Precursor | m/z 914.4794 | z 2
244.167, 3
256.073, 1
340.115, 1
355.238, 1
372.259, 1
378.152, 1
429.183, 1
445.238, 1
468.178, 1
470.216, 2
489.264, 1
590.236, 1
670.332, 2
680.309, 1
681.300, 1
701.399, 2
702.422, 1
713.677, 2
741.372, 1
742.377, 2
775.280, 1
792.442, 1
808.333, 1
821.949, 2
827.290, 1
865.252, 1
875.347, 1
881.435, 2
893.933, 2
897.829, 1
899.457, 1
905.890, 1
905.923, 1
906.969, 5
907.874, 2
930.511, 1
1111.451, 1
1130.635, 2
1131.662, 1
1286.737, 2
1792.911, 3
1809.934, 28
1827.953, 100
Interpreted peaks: {"y2 +PK": 244.167, "y3 +K": 372.259, "y11": 1130.635, "y13 +GV": 1286.737, "y17^2": 821.949, "y3-17": 355.238, "b8-18": 680.309, "b8-17": 681.300, "prec": 1827.953}
Proposed peptide: QGGQGNGVGSSVVTEVKPK, probability 0.90
Modifications: none
Molecular formula: C76H130N24O28
Theoretical neutral mass: 1826.9486 Da
Backbone bonds with an ion: 5 of 18
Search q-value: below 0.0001
Protein: ATP-dependent Clp protease adapter protein ClpS (clpS, B8GZM8)
Order not fixed by the main ion series: Q1-G2, G3-N6, G7-V8, G9-V16, P18-K19

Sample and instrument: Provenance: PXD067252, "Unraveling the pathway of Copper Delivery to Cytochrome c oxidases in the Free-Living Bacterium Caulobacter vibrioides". Species sampled: Caulobacter vibrioides NA1000. The sample: strain: NA1000; material: whole cells. Proteins were digested with trypsin. MS instrument: timsTOF Pro.